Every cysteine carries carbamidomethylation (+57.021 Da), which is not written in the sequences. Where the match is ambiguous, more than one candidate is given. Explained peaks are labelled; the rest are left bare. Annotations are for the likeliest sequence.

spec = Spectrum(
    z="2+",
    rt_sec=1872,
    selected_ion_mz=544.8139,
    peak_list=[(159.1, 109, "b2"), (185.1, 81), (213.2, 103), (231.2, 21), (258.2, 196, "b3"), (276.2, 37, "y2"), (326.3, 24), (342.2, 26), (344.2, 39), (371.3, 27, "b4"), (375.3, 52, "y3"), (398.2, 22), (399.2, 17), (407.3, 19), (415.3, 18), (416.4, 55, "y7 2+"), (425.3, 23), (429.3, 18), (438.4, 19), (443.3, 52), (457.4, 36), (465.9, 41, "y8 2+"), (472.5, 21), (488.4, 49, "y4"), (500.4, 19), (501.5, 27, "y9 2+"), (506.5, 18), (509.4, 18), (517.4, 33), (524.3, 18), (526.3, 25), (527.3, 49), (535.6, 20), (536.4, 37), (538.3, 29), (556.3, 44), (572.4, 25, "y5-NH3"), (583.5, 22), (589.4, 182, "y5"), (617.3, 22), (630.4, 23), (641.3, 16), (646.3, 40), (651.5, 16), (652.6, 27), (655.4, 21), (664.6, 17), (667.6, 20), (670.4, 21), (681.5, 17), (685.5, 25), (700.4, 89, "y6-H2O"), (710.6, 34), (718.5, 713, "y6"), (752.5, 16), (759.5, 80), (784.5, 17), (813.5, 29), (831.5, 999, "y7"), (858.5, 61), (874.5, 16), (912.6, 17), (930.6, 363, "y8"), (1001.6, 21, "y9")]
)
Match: SAVIETLVEK
Conf.: 99%
Calculated monoisotopic mass: 1087.6125 Da; Order taken from the database: E9-K10

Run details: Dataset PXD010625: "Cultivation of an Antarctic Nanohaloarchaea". The sample: run type: fraction series; organism: Candidatus Nanohaloarchaeum antarcticus with Halorubrum lacusprofundi (enrichment co-culture); material: cells (whole cell protein extract); extract: SDS-PAGE gel slice, in-gel trypsin digest; fraction: gel slice 95-175 kDa. The digesting enzyme was trypsin. The experiment used Orbitrap Fusion Lumos as its mass spectrometer. Expect fragment mass errors of up to 0.5 m/z.